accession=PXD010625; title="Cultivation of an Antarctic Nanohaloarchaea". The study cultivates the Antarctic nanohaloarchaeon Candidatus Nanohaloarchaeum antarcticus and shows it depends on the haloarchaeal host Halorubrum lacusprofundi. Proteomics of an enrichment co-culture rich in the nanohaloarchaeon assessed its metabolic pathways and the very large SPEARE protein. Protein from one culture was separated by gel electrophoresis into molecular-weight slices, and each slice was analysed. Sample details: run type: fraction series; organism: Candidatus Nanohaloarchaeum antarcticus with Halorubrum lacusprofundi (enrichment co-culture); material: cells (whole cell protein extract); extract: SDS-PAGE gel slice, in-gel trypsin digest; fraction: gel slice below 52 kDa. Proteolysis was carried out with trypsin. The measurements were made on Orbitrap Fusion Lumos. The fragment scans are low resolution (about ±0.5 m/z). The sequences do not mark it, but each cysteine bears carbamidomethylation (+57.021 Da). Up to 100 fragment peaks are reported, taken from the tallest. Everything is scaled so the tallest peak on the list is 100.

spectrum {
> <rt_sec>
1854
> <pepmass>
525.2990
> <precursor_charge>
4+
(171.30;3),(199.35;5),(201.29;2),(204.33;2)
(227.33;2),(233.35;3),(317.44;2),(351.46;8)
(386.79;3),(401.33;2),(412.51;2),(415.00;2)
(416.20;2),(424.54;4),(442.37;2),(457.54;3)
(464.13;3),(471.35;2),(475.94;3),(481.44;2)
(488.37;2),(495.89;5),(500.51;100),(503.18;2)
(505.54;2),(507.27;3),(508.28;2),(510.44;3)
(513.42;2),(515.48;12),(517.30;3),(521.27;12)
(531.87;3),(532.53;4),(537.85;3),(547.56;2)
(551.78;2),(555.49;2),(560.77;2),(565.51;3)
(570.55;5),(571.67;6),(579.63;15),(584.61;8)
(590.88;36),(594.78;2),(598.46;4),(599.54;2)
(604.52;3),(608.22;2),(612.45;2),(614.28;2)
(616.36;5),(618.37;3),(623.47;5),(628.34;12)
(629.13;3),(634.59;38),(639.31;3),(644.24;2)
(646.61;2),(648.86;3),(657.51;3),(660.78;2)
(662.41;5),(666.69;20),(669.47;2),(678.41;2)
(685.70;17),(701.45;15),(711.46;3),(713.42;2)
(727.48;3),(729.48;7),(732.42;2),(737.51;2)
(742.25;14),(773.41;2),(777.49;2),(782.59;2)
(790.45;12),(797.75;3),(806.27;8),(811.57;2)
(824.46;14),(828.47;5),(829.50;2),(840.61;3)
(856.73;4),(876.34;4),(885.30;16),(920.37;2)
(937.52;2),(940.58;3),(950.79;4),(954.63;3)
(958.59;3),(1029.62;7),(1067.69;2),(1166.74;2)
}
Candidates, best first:
#1 TPMGTQIVLKAEKPGMVIGK (very strong)
Explained intensity: 34% | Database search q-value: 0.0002 | Precursor neutral mass: 2097.167 Da | Order not shown by the fragments: E12-K13, G15-I18, G19-K20
Labelled peaks: y2 204.33; y7^2+ 351.46; y10^2+ 515.48; prec-18^4+ 521.27; y11^2+ 579.63; y17-18^3+ 584.61; y6 604.52; b6 616.36; y18-18^3+ 628.34; y19^3+ 666.69; y13^2+ 685.70; y7 701.45; b7-18 711.46; b7 729.48; y14^2+ 742.25; y15^2+ 806.27; b8 828.47; y16^2+ 856.73; y17^2+ 885.30; y9-18 940.58; y18^2+ 950.79; y9 958.59; y10 1029.62